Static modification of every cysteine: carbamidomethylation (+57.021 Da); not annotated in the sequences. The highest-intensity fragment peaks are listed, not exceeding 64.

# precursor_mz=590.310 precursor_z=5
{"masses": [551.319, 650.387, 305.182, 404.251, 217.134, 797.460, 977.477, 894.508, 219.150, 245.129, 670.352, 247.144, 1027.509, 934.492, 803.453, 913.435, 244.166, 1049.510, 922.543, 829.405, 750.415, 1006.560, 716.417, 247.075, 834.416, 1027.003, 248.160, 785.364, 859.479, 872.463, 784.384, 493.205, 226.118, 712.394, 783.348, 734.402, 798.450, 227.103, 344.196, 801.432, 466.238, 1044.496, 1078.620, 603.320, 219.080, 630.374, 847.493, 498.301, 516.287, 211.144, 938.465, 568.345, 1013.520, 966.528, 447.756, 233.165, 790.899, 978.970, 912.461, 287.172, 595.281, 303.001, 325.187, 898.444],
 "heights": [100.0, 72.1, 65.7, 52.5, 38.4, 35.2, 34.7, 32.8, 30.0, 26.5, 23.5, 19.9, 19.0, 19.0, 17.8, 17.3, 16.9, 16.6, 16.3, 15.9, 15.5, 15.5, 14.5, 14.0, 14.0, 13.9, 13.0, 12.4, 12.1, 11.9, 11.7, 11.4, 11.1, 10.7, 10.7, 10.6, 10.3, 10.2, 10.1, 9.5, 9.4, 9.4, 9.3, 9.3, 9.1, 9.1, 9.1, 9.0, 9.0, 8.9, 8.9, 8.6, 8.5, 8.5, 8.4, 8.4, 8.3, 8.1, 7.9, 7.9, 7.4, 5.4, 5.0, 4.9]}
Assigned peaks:
- y2 +TK, 248.160
- y3 +G, 305.182
- y4 +V, 404.251
- y5 +F, 551.319
- y6 +V, 650.387
- y7 +F, 797.460
- y8 +P, 894.508
- y8 2+, 447.756
- b4, 498.301
- b6 +GD, 670.352
- b7 +N, 784.384
- b8 +E, 913.435
- b17 2+, 977.477
- b18 2+ +V, 1027.003
- y3-H2O, 287.172
- int(LP), 211.144
- int(PF-CO), 217.134
- int(FV-CO), 219.150
- int(PF), 245.129
- int(FV), 247.144
- int(VPF), 344.196
- b18 2+ M+1, 1027.509
Peptide matches:
  VRIEGDNENKLPREDGMVPFVFVGTK selected as M+1 | probable
Theoretical neutral mass: 2945.5069 Da
Bond coverage: 12 of 25
Source protein: RNA-binding protein FXR1 (FXR1, P51114)
Position in protein: 316-341
Taxon: Homo sapiens

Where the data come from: Sample origin: Homo sapiens. Conditions of this sample: material: cell line; strain: OVKATE. The digesting enzyme was trypsin. Fragmentation method: HCD.